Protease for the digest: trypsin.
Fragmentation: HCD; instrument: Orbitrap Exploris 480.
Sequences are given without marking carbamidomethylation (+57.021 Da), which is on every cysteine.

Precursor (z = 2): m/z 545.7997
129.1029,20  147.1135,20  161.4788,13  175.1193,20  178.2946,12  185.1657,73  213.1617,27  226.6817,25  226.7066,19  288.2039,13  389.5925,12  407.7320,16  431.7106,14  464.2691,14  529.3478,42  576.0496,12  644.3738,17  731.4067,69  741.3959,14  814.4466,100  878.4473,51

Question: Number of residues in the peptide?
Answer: Residues: 9.

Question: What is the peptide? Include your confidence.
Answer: VIM[Oxidation]SDLQIR
Conf.: 99%
Other candidates: none found

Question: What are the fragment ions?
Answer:
175.1193: y1
185.1657: a2
213.1617: b2
288.2039: y2
529.3478: y4
644.3738: y5
731.4067: y6
814.4466: y7-CH4SO
878.4473: y7

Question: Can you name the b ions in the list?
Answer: b2.

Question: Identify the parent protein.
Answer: Bromodomain adjacent to zinc finger domain protein 2A (BAZ2A, Q9UIF9), residues 1528 to 1536.

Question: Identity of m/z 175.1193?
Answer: Identity of m/z 175.1193: y1 - the last residue (R), charge 1+.